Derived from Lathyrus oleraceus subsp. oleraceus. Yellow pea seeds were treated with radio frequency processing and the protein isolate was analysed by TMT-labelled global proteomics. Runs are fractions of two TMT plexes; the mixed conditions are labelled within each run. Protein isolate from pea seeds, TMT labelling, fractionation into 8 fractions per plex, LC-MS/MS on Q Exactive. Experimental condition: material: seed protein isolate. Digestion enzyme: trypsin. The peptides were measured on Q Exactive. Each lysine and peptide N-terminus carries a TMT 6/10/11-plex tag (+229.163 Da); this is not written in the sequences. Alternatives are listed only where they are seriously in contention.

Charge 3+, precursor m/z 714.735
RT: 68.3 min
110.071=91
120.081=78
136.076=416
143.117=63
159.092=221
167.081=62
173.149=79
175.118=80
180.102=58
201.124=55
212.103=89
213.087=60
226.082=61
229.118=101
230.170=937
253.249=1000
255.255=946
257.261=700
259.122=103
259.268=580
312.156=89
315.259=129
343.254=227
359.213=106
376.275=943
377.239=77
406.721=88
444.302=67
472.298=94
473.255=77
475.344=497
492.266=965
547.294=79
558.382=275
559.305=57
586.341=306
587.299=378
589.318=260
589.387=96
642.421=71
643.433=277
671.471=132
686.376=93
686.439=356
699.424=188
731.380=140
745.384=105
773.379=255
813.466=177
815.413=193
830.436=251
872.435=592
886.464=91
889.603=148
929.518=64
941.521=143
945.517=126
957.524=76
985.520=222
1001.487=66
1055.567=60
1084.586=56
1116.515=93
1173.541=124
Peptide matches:
1. FDPPEGIVIDGSPNVK, firm
Modified residues: only the fixed ones; Chemical formula: C92[13C]8H158N20[15N]2O29; Calculated monoisotopic mass: 2141.1774 Da; Protein: L-ascorbate peroxidase (KIW84_052616, A0A9D4WQH1); Observed mass: 2141.183 Da; Stretches of unproven order: D10-S12
Peak annotations:
ion	m/z
b2	492.266
y1	376.275
tag ion	230.170
b6	872.435
y2	475.344
y4	686.439
b3	589.318
b7	985.520
b5	815.413
y6-17	813.466
y7	945.517
y3	589.387
b4	686.376
imm. F	120.081
b1	377.239
a7	957.524
b8	1084.586
Likely also present: ENNWLDDGAYLM(ox)VK, charge 3, m/z 714.70; its peaks: b2 473.255, b3 587.299, b4 773.379, b5 886.464, b6 1001.487, b7 1116.515, b8 1173.541